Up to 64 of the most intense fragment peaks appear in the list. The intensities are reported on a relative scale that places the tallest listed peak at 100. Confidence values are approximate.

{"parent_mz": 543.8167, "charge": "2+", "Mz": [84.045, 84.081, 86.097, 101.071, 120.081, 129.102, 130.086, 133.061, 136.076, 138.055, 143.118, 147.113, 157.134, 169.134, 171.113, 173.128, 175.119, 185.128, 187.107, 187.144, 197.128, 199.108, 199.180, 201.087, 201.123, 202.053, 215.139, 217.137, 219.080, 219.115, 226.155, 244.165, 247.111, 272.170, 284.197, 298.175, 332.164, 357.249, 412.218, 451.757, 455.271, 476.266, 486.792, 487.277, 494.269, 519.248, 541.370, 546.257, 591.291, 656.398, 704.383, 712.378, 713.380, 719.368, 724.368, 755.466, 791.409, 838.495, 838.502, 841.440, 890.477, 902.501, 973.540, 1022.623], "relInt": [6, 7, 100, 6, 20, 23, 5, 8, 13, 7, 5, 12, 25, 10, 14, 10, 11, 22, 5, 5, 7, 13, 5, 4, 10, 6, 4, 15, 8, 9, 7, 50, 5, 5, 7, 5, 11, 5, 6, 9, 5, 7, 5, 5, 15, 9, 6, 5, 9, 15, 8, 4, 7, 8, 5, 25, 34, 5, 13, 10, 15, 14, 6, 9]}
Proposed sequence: LAM[+15.9949]VDLALPK
ID confidence: very strong
Elemental formula: C49H87N11O14S
Monoisotopic mass: 1085.6155 Da
Precursor mass error: +3.1 ppm
Peak assignments: K-NH3 immonium 84.081, L/I immonium 86.097, y1-H2O 129.102, y1-NH3 130.086, y1 147.113, a2 157.134, b2 185.128, int(AM[+15.9949]) 219.080, int(M[+15.9949]V-CO) 219.115, y2-H2O 226.155, y2 244.165, int(M[+15.9949]V) 247.111, b3 332.164, y3 357.249, y8^2+ 451.757, y9-CH4SO^2+ 455.271, y9^2+ 487.277, y5 541.370, b5 546.257, y6 656.398, y7 755.466, y8-CH4SO 838.502, y8 902.501, y9 973.540

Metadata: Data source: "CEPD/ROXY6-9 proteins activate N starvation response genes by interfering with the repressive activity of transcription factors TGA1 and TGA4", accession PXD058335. The sample derives from Arabidopsis thaliana. Proximity labeling (TurboID) was used to identify proteins near the glutaredoxin-like protein ROXY9/CEPD in Arabidopsis roots, to understand how CEPDs activate nitrogen starvation response genes through TGA1/TGA4 transcription factors. Roots from UBQ10:HA2-TurboID-ROXY9 lines (cepd quadruple mutant background) and a UBQ10:HA2-TurboID control line, grown under full-nutrition or full-to-low nitrogen transfer regimes, were biotin-labeled in 4 independent experiments. Conditions of this sample: strain: Col-0; material: root; treatment: biotin 150 µM, 1 h; extract: streptavidin pull-down of biotinylated proteins. The proteins underwent trypsin digestion. The experiment used Q Exactive HF as its mass spectrometer. Where isotope peaks gave a fragment's charge, it was converted to its singly charged m/z.